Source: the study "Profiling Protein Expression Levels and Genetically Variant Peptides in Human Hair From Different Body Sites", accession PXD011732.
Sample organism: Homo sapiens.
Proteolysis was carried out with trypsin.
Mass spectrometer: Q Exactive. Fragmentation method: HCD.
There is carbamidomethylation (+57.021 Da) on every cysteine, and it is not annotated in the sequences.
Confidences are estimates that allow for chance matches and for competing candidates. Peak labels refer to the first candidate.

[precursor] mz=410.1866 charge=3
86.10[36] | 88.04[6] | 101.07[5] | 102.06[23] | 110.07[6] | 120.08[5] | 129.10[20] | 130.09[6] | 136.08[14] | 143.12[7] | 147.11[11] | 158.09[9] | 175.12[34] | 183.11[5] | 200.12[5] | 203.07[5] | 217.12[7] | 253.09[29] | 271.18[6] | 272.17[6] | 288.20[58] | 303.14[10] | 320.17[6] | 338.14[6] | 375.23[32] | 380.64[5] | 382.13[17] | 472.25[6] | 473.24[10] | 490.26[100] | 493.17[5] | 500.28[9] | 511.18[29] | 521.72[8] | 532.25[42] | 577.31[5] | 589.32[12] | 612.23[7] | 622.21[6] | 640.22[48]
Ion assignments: y1 +R 175.12, y2 +L 288.20, y3 +S 375.23, y4 +N[Deamidated] 490.26, b2 +N[Deamidated]H 253.09, b3 +E 382.13, b4 +E 511.18, b5 +E 640.22, y1-NH3 158.09, y2-NH3 271.18, y4-H2O 472.25, y4-NH3 473.24, b4-H2O 493.17, b5-H2O 622.21, a1 88.04, a5 612.23, internal-N[Deamidated]S 203.07, Imm-L/I 86.10, Imm-E 102.06, Imm-H 110.07
Interpretation: N[Deamidated]HEEEVN[Deamidated]SLR
Assignment confidence: 99%
Other contenders: none in contention
Chemical formula: C49H77N15O22
Precursor error: +1.0 ppm
Bonds covered: 8 of 9
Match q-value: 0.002
Protein: Keratin, type I cuticular Ha5 (KRT35, Q92764)
Protein's organism: Homo sapiens
Residues whose order the peaks leave open: N1-H2